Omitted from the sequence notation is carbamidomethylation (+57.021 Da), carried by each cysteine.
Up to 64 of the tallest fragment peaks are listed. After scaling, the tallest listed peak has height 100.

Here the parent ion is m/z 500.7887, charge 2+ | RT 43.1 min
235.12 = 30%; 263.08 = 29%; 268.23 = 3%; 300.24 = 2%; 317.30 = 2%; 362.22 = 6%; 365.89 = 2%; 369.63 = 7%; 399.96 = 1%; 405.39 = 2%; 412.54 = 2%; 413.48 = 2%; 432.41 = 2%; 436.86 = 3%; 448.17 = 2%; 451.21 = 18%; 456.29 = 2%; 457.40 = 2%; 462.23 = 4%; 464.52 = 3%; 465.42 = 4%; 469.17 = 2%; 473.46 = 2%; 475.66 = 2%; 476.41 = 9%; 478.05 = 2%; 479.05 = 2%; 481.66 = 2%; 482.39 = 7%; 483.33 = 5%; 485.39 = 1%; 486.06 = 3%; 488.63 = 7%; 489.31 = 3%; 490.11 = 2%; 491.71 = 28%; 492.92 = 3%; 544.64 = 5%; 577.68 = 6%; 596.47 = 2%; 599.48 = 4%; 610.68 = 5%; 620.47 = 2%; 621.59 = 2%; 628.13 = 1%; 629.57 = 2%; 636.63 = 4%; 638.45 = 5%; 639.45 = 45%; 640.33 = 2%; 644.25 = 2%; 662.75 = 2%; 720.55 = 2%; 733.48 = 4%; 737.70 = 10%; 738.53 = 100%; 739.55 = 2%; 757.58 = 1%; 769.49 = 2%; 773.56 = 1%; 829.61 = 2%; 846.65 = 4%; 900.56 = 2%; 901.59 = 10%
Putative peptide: VYVYAHLK[Label:13C(6)15N(2)] (confidence 0.99)
Modified residues: a heavy SILAC label on K8
Formula: C43[13C]6H73N9[15N]2O11
Calculated mass: 999.5633 Da
Explained intensity: 67%
Cleavages seen: 6 of 7
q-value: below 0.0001
Protein: Oligopeptidase F (NWMN_0870, A0A0H3KBV6)
Taxon: Staphylococcus aureus
Precursor neutral mass: 999.563 Da
Residues whose order the peaks leave open: A5-H6
Fragment ions: 268.23 y2 +LK[Label:13C(6)15N(2)], 476.41 y4 +AH, 639.45 y5 +Y, 738.53 y6 +V, 901.59 y7 +Y, 451.21 y7(2+), 263.08 b2 +VY, 362.22 b3 +V, 733.48 b6 +YAH, 846.65 b7 +L, 235.12 a2, 491.71 prec-H2O(2+), 640.33 y5+i, 739.55 y6+i

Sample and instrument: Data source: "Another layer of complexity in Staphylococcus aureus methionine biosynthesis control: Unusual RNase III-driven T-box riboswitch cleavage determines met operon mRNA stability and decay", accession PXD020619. Sample organism: Staphylococcus aureus subsp. aureus str. Newman. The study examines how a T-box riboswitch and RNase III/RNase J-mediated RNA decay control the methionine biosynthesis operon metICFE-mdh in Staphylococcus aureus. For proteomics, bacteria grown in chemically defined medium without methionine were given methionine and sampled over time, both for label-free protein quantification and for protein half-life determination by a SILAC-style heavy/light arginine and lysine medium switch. Glass-bead lysis, TCEP reduction, iodoacetamide alkylation, tryptic in-solution digest, C18 ZipTip desalting; nanoLC (20 cm C18, 180 min acetonitrile gradient) on Orbitrap Elite/Velos Pro, full scan at 60,000 resolution, top-20 CID MS/MS in ion trap. Digested with trypsin. Note that fragmentation was by CID. Fragments were measured at unit resolution, so match them within 0.5 m/z.